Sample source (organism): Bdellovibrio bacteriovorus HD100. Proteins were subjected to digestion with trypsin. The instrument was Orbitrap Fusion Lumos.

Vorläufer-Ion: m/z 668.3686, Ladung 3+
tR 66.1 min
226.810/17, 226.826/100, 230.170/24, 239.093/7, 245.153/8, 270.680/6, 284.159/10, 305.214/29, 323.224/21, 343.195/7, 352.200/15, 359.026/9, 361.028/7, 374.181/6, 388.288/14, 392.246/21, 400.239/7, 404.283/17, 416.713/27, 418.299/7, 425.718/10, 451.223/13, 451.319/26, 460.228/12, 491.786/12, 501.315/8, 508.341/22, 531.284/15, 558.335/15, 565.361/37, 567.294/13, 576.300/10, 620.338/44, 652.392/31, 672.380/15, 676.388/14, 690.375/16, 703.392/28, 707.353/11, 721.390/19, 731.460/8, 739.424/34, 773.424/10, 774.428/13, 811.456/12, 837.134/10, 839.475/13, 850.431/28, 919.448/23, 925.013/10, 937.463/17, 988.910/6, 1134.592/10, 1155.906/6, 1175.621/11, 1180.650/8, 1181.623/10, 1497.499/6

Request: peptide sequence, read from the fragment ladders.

The precursor m/z of 668.3686 at charge 3+ translates to a neutral mass of 2002.084 Da.

The y ladder begins at 19.018 (water plus a proton) and is read from the C-terminus:
y1 451.319: +432.301 = K(+304.21)
y2 508.341: +57.022 = G
y3 565.361: +57.020 = G
y4 652.392: +87.031 = S
y5 739.424: +87.032 = S
From the last y ion up to MH+: 1263.67 = a gap, not read here

b series, read from the N-terminus, starting from a proton (1.007):
b1 392.246: +391.239 = S with the terminal +304.21
b3 620.338: +228.092 = perhaps D + L/I, or E + V, or M + P, or N + N (order unknown)
b4 721.390: +101.052 = T
b5 850.431: +129.041 = E
b6 937.463: +87.032 = S

Joining the ladders at b 937.463 and y 739.424: 327.21 = a gap, not read here

Combined: (+304.21)-S<228.092>TES<327.21>SSGGK(+304.21). These steps give only the mass of each gap.

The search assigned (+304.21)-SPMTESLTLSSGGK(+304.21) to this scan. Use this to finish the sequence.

The gap of 228.092 is PM, calculated 228.093.
The gap of 327.21 is LTL, calculated 327.216.
Calculated mass 2002.090 Da; observed 2002.084 Da.

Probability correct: 0.99
Peak annotations:
whole tag: 305.214
b1: 392.246
y1: 451.319
y2: 508.341
y3: 565.361
b3: 620.338
y4: 652.392
b4: 721.390
y5: 739.424
b5: 850.431
b6-H2O: 919.448
b6: 937.463